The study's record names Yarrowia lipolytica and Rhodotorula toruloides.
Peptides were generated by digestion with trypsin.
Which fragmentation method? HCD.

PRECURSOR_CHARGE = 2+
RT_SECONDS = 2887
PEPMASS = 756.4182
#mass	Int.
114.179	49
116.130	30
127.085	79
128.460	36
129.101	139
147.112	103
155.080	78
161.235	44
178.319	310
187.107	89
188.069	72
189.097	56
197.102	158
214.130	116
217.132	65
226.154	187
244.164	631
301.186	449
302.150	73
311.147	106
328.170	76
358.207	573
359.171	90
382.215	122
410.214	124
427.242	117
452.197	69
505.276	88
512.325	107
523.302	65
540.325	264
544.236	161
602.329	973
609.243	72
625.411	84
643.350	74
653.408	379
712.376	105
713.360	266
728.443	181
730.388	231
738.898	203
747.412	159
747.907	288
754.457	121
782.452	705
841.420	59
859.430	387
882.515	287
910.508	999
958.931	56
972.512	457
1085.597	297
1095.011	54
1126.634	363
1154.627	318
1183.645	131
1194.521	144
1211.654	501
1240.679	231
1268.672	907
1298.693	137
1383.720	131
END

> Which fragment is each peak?
147.112  y1 +K
244.164  y2 +P
301.186  y3 +G
358.207  y4 +G
505.276  y5 +F
602.329  y6 +P
730.388  y7 +Q
859.430  y8 +E
972.512  y9 +I
1085.597  y10 +I
214.130  b2 +GR
328.170  b3 +N
427.242  b4 +V
540.325  b5 +I
653.408  b6 +I
782.452  b7 +E
910.508  b8 +Q
1154.627  b10 +PF
1211.654  b11 +G
1268.672  b12 +G
129.101  y1-18
226.154  y2-18
713.360  y7-17
841.420  y8-18
197.102  b2-17
311.147  b3-17
410.214  b4-17
523.302  b5-17
625.411  a6
754.457  a7
882.515  a8
1126.634  a10
1240.679  a12
747.412  precursor-18^2
747.907  precursor-17^2
127.085  int(GP-28)
155.080  int(GP)
302.150  int(PFG)
359.171  int(PFGG)

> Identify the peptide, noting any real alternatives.
GRNVIIEQPFGGPK, 0.99

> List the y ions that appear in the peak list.
y1, y2, y3, y4, y5, y6, y7, y8, y9 and y10.

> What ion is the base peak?
The peak at m/z 910.508 belongs to b8, i.e. the first 8 residues (GRNVIIEQ), charge 1+.

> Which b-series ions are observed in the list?
b2, b3, b4, b5, b6, b7, b8, b10, b11 and b12.